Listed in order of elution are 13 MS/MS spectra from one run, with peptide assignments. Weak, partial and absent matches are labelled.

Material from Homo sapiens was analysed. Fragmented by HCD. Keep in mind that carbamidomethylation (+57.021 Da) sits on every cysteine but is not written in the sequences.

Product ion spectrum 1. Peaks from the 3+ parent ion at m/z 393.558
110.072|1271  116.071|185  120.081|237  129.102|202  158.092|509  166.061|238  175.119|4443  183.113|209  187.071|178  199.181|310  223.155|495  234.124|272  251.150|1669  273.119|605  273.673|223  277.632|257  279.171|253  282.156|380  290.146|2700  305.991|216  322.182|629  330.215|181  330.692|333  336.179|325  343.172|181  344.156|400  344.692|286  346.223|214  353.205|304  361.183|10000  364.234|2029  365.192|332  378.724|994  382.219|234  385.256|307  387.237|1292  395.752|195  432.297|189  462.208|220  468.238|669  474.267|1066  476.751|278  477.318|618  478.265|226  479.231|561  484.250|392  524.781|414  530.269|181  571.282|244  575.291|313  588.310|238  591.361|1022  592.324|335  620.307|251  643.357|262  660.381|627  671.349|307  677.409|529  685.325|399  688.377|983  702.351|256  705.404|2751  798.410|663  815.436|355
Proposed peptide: LLHLNNLADR (high)
Cleavages seen: 8 of 9
Order taken from the database: none
Labelled peaks: y3 361.183; y1 175.119; b6 705.404; y2 290.146; b3 364.234; internal LH 251.150; imm. H 110.072; y4 474.267; b5 591.361; b6-NH3 688.377; y8-NH3 2+ 468.238; y7-NH3 798.410; b4 477.318; y2-NH3 273.119; a6 677.409; y1-NH3 158.092; internal LH-CO 223.155; y9-NH3 2+ 524.781; y3-NH3 344.156; y6-NH3 685.325; y7 815.436; internal HLN 365.192; a2 199.181; b6 2+ 353.205; b6-NH3 2+ 344.692; y8 2+ 476.751; y6 702.351; y5-NH3 571.282; y5 588.310; b3-H2O 346.223; y3-H2O 343.172; internal AD 187.071

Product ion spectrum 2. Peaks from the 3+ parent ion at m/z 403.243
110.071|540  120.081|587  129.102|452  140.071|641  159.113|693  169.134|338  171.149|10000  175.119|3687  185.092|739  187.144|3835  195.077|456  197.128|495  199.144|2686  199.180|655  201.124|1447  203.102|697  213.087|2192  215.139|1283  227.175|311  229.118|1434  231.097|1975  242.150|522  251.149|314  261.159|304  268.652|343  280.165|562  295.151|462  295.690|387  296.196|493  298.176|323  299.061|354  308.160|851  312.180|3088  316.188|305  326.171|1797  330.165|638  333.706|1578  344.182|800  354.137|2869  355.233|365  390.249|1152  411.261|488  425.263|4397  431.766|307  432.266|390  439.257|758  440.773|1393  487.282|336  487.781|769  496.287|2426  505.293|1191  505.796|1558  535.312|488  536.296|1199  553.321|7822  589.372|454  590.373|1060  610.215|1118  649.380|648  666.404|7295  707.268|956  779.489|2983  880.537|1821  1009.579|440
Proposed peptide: VVETLLQLHR (high)
Cleavages seen: 8 of 9
Order taken from the database: none
Labelled peaks: a2 171.149; y4 553.321; y5 666.404; y3 425.263; internal TL-CO 187.144; y1 175.119; y2 312.180; y6 779.489; b2 199.144; y8-H2O 2+ 496.287; internal ET-H2O 213.087; internal ET 231.097; y7 880.537; internal ETL-H2O 326.171; y5 2+ 333.706; internal VE-CO 201.124; internal VE 229.118; y7 2+ 440.773; internal TL 215.139; y4-NH3 536.296; y8 2+ 505.293; y6 2+ 390.249; internal ETL 344.182; internal ET-CO 203.102; internal LL-CO 199.180; y5-NH3 649.380; internal VET 330.165; imm. H 110.071; internal LQ 242.150; internal TL-H2O 197.128; y4-H2O 535.312; y2-NH3 295.151; y8 1009.579; internal LLQ 355.233; y4-NH3 2+ 268.652; internal LH 251.149; internal LL 227.175; y7-H2O 2+ 431.766

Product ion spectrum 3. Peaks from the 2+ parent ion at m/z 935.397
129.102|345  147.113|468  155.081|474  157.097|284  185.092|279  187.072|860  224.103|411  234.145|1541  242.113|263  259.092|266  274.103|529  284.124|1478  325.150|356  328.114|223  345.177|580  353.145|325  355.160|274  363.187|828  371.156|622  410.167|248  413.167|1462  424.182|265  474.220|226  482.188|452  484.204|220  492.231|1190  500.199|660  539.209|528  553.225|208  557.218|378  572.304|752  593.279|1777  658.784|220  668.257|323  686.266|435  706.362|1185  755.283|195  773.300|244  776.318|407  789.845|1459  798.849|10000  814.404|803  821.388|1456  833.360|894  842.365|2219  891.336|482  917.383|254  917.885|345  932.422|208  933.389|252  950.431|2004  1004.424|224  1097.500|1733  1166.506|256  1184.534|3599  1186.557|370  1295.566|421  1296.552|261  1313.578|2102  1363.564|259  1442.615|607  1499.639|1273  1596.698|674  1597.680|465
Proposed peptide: ADSPGEESFEDLTEESK (high)
Cleavages seen: 15 of 16
Order taken from the database: A1-D2
Labelled peaks: y14 2+ 798.849; y10 1184.534; y15 2+ 842.365; y11 1313.578; y8 950.431; y5 593.279; y9 1097.500; y2 234.145; internal PGE 284.124; internal PGEE 413.167; y14-H2O 2+ 789.845; y7 821.388; y13 1499.639; y4 492.231; y6 706.362; y15-H2O 2+ 833.360; b2 187.072; y3 363.187; y14 1596.698; internal PGEES 500.199; b4 371.156; y12 1442.615; y3-H2O 345.177; b3 274.103; b6-H2O 539.209; internal PG 155.081; y1 147.113; b7 686.266; y11-H2O 1295.566; internal SPG-H2O 224.103; b6 557.218; y1-H2O 129.102; b4-H2O 353.145; b7-H2O 668.257; internal SP-CO 157.097; internal SP 185.092; internal EE 259.092; internal SPG 242.113; y11-NH3 1296.552; b5-H2O 410.167; b8 773.300; y4-H2O 474.220; y8-H2O 932.422; b8-H2O 755.283

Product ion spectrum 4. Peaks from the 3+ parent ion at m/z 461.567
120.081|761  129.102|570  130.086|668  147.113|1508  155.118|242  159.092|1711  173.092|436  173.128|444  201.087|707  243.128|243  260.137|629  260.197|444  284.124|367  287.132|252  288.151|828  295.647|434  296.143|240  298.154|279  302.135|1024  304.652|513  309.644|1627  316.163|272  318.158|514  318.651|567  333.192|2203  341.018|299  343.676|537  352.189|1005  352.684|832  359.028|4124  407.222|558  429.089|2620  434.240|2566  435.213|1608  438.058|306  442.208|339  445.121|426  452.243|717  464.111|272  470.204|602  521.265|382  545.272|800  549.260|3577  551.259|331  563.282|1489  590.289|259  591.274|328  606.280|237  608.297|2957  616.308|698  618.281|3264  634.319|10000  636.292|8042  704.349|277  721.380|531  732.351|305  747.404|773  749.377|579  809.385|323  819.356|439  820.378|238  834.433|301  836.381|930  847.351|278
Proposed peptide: RMFNSIAETWK (high)
Cleavages seen: 9 of 10
Order taken from the database: R1-M2
Labelled peaks: y5 634.319; b5 636.292; b4 549.260; b5-H2O 618.281; a5 608.297; y3 434.240; y2 333.192; imm. W 159.092; b5-H2O 2+ 309.644; b3 435.213; y1 147.113; y4 563.282; internal AET 302.135; b2 288.151; y4-H2O 545.272; y6 747.404; imm. F 120.081; internal AE 201.087; y5-H2O 616.308; y1-NH3 130.086; b6 749.377; y1-H2O 129.102; b5 2+ 318.651; a3 407.222; a6 721.380; internal AE-CO 173.092; a4 521.265; internal AET-H2O 284.124; b6-NH3 732.351; y7 834.433; y2-NH3 316.163

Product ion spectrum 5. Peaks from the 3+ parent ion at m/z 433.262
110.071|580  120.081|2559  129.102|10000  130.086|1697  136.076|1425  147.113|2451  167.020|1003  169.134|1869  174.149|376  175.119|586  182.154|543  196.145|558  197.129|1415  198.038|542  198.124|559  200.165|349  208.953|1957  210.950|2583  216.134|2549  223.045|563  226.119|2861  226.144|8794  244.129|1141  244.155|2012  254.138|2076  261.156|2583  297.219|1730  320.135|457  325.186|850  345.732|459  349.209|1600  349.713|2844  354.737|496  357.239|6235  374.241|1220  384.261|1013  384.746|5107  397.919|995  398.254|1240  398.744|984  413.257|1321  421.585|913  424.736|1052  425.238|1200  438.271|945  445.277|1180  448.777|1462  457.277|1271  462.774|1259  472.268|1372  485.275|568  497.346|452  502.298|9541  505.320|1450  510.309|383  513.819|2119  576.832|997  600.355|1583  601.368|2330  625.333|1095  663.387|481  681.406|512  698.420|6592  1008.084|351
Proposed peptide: RDLSKPVGALNK (fairly high)
Cleavages seen: 9 of 11
Order taken from the database: R1-D2, S4-K5
Labelled peaks: y1-H2O 129.102; y5 502.298; y7 698.420; y7 2+ 349.713; y2 261.156; y1 147.113; y6 601.368; y10 2+ 513.819; y1-NH3 130.086; b6 2+ 349.209; b5 600.355; y9 2+ 457.277; b9 2+ 462.774; y3 374.241; y4 445.277; y2-NH3 244.129; b7 2+ 398.744; internal PVGAL 438.271; internal PVGA 325.186; y5-NH3 485.275; b10-H2O 2+ 510.309

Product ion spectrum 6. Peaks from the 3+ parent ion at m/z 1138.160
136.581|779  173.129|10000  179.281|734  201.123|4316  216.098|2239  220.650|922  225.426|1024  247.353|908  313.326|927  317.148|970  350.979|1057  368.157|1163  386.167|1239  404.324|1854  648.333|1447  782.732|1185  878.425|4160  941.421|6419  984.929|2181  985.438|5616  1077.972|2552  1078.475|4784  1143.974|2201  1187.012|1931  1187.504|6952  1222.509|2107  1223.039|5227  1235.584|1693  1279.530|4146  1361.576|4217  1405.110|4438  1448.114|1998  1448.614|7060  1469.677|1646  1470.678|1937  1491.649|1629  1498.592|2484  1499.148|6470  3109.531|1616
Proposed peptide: SLSQTSSYN(deam)ASMADSPGEESFEDLTEESKTLA (low); SLSQ(deam)TSSYNASMADSPGEESFEDLTEESKTLA (very low)
Positional isomers that this scan does not fully resolve.
Labelled peaks under the best match: a2 173.129; y27 2+ 1448.614; y28 2+ 1499.148; y17 2+ 941.421; y20 2+ iso1 1078.475; y26 2+ 1405.110; b2 201.123; y25 2+ 1361.576; y20 2+ 1077.972; internal SQ 216.098; y13 iso1 1470.678; y22 2+ 1187.012; y11 1235.584; y13 1469.677

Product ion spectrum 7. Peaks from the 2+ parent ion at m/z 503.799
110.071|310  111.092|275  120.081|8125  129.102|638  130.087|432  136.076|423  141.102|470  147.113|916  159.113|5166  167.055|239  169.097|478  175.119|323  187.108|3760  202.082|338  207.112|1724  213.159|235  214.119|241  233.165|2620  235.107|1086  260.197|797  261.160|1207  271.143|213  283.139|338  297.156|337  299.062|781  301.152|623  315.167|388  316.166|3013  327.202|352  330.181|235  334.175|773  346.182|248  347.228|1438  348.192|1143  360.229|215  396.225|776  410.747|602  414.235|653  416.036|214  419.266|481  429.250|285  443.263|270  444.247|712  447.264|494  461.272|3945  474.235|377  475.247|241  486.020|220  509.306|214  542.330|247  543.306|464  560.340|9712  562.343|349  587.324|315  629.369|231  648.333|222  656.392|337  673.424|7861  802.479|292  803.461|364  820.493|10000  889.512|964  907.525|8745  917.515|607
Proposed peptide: VSFLVNSLK (high)
Cleavages seen: 8 of 8
Order taken from the database: none
Labelled peaks: y7 820.493; y5 560.340; y8 907.525; imm. F 120.081; y6 673.424; a2 159.113; y4 461.272; b2 187.108; b3-H2O 316.166; internal FL-CO 233.165; internal SF-CO 207.112; y3 347.228; internal FL 261.160; internal SFL 348.192; internal SF 235.107; y8-H2O 889.512; y1 147.113; y2 260.197; b3 334.175; y4-NH3 444.247; internal LVNS 414.235; y1-H2O 129.102; internal VNS 301.152; y7 2+ 410.747; b4 447.264; a4 419.266; b2-H2O 169.097; y1-NH3 130.087; internal NSL 315.167; y7-NH3 803.461; internal LVN 327.202; internal NS 202.082; internal VNS-H2O 283.139; y6-NH3 656.392; internal NSL-H2O 297.156; y7-H2O 802.479; b4-H2O 429.250; y4-H2O 443.263; y5-H2O 542.330; internal VN 214.119; internal LV 213.159; internal SFL-H2O 330.181; internal FLV 360.229

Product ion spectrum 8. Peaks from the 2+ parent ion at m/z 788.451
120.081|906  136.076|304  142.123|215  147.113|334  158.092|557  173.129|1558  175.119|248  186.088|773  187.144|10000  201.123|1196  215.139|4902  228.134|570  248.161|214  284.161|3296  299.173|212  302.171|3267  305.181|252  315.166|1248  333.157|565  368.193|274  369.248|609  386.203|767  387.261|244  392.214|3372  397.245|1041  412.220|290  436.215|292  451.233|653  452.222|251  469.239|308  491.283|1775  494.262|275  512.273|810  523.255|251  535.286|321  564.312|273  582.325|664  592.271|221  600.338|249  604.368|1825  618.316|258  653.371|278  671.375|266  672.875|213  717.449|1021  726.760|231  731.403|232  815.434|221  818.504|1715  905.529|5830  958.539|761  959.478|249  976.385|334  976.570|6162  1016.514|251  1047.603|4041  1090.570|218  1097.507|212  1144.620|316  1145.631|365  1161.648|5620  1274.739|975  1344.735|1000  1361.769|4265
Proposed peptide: TISLNAASTLLVSGTK (high)
Cleavages seen: 14 of 15
Order taken from the database: T1-I2
Labelled peaks: a2 187.144; y10 976.570; y9 905.529; y12 1161.648; b2 215.139; y14 1361.769; y11 1047.603; y4 392.214; b3-H2O 284.161; b3 302.171; y6 604.368; y5 491.283; y8 818.504; internal IS-CO 173.129; internal SLN 315.166; internal IS 201.123; b4-H2O 397.245; y7 717.449; y14-NH3 1344.735; y13 1274.739; b5-NH3 512.273; internal NA 186.088; internal SLNA 386.203; b6-H2O 582.325; internal LN 228.134; internal NA-CO 158.092; y12-NH3 iso1 1145.631; y1 147.113; y12-NH3 1144.620; b7-H2O 653.371; b7 671.375; y3 305.181; b6 600.338; y2 248.161; y14-NH3 2+ 672.875; internal LNA 299.173

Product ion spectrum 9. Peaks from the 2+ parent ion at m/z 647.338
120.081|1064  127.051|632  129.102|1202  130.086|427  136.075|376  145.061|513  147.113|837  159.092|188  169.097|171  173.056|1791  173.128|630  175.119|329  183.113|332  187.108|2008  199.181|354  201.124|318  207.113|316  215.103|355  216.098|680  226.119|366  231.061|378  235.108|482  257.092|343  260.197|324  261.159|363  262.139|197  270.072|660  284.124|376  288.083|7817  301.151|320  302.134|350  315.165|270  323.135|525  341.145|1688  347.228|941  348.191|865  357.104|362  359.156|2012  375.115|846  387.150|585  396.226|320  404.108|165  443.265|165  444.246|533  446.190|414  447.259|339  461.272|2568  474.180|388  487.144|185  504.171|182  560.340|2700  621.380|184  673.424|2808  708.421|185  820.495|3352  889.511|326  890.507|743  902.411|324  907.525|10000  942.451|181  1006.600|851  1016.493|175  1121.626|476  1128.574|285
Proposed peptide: GDDVSFLVNSLK (high)
Cleavages seen: 10 of 11
Order taken from the database: G1-D2
Labelled peaks: y8 907.525; b3 288.083; y7 820.495; y6 673.424; y5 560.340; y4 461.272; a4 359.156; internal VS 187.108; b2 173.056; y1-H2O 129.102; imm. F 120.081; y3 347.228; internal SFL 348.191; y9 1006.600; y1 147.113; b3-H2O 270.072; internal SL-CO 173.128; b4 387.150; y4-NH3 444.246; a2 145.061; internal SF 235.108; y10 1121.626; y1-NH3 130.086; a5 446.190; b5 474.180; internal DD 231.061; internal DVS-H2O 284.124; internal FL 261.159; internal DV 215.103; internal DVS 302.134; internal VSFL 447.259; internal SL-H2O 183.113; y8-H2O 889.511; y2 260.197; internal VNS 301.151; internal SL 201.124; internal SF-CO 207.113; internal NSL 315.165; internal VS-H2O 169.097; y4-H2O 443.265

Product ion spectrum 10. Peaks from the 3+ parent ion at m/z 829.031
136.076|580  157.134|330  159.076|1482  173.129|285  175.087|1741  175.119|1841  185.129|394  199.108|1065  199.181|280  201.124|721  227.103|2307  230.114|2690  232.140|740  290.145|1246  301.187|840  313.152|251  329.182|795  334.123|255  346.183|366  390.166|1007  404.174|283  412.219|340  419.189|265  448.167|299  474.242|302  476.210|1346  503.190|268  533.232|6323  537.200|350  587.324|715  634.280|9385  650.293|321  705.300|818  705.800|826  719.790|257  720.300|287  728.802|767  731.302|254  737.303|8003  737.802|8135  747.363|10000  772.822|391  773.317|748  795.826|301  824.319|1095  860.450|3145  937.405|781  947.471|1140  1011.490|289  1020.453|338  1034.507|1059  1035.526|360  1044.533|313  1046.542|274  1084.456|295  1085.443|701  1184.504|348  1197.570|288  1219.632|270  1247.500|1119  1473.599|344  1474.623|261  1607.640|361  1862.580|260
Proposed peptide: GAVTCIWMN(deam)EQCSSIITGGEDR (low); GAVTCIWMNEQ(deam)CSSIITGGEDR (low)
Positional isomers that this scan does not fully resolve.
Labelled peaks under the best match: y7 747.363; y6 634.280; y5 533.232; y8 860.450; y1 175.119; internal TG 159.076; y4 476.210; y2 290.145; y9 947.471; y10 1034.507; a4 301.187; b4 329.182; internal VT 201.124; b14-H2O 1607.640; y9 2+ 474.242; internal VT-CO 173.129; y3 419.189

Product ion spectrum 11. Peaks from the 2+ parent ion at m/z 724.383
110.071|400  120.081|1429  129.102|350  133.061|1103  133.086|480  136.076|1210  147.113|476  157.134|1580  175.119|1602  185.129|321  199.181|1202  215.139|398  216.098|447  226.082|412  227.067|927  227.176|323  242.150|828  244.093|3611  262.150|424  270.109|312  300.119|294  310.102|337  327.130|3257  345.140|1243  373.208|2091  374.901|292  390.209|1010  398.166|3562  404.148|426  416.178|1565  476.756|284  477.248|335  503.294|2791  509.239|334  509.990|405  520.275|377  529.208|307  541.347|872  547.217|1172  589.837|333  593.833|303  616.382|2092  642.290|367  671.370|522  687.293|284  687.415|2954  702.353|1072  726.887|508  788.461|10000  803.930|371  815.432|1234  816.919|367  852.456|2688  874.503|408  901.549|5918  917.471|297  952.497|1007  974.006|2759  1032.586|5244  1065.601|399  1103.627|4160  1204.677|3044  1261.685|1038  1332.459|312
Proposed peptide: DQTAMITAILQSR (high)
Cleavages seen: 11 of 12
Order taken from the database: D1-Q2
Labelled peaks: y7 788.461; y8 901.549; y9 1032.586; y10 1103.627; b2 244.093; b4-H2O 398.166; b3-H2O 327.130; y11 1204.677; y6 687.415; y4 503.294; y5 616.382; y1 175.119; internal AI-CO 157.134; b4 416.178; b3 345.140; internal IL-CO 199.181; b5 547.217; y3 390.209; b2-NH3 227.067; internal LQ 242.150; a2 216.098; y2 262.150; b2-H2O 226.082; internal IT 215.139; b6-H2O 642.290; internal IL 227.176; internal AI 185.129; b5-H2O 529.208; y11-H2O 2+ 593.833

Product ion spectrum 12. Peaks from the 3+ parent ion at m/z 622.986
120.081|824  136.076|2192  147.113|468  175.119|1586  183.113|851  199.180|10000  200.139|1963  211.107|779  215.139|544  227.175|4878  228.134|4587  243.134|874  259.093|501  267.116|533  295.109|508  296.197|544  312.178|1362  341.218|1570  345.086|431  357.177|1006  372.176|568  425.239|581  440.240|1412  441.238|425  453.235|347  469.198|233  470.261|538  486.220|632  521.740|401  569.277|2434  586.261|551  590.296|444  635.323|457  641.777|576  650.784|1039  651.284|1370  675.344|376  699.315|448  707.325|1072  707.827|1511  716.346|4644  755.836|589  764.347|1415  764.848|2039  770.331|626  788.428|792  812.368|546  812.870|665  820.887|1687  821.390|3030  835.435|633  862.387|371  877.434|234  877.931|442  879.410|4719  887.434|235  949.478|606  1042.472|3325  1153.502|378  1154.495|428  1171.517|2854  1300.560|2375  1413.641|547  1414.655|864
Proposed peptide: LLLNLEEYYFEQHR (high)
Cleavages seen: 13 of 13
Order taken from the database: none
Labelled peaks: a2 199.180; b2 227.175; y6 879.410; y5 716.346; internal LN 228.134; y7 1042.472; y12 2+ iso1 821.390; y8 1171.517; y4 569.277; y9 1300.560; imm. Y 136.076; y11 2+ iso1 764.848; internal LN-CO 200.139; y12 2+ 820.887; y1 175.119; internal LLN 341.218; y10 2+ iso1 707.827; y11 2+ 764.347; y3 440.240; y9 2+ iso1 651.284; y2 312.178; y10 2+ 707.325; y9 2+ 650.784; internal NLE 357.177; internal LE 243.134; y10 iso1 1414.655; imm. F 120.081; y12-NH3 2+ iso1 812.870; internal NLEE 486.220; y11-NH3 2+ 755.836; y9-H2O 2+ 641.777; internal LEE 372.176; y8 2+ 586.261; y10 1413.641; y12-NH3 2+ 812.368; internal LE-CO 215.139; internal LNLE 470.261; internal EE 259.093; y5-NH3 699.315; y13 2+ iso1 877.931; y8-NH3 1154.495; y7 2+ 521.740; y8-H2O 1153.502; y6-NH3 862.387; y13 2+ 877.434

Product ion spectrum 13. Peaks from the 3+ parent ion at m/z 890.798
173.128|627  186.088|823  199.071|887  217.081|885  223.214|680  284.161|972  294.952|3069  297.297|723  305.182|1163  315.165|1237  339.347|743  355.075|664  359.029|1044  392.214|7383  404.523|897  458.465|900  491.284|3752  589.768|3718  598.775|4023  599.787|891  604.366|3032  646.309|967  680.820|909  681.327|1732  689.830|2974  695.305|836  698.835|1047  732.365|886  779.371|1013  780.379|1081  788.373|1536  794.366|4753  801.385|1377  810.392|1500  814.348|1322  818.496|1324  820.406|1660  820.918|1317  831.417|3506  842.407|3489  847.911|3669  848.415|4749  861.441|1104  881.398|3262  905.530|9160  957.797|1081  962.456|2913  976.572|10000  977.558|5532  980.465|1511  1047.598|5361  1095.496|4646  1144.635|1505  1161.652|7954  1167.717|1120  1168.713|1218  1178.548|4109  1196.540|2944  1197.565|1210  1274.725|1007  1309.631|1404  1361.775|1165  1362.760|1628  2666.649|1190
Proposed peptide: AELEHDVSVDTISLNAASTLLVSGTK (high)
Cleavages seen: 17 of 25
Order taken from the database: A1-D6, T19-L20, G24-K26
Labelled peaks: y10 976.572; y9 905.530; y12 1161.652; y4 392.214; y11 1047.598; b7 794.366; b16 2+ iso1 848.415; b10 1095.496; b11-H2O 1178.548; b11 2+ 598.775; y5 491.284; b11-H2O 2+ 589.768; b16 2+ 847.911; b8 881.398; y6 604.366; b13-H2O 2+ 689.830; b11 1196.540; b9-H2O 962.456; b9 980.465; y12-NH3 1144.635; b12 1309.631; y8 818.496; internal SLN 315.165; y14 1361.775; y3 305.182; b13 2+ 698.835; y13 1274.725; b12-H2O 2+ 646.309; internal DT-H2O 199.071; internal DT 217.081; b6 695.305; internal NA 186.088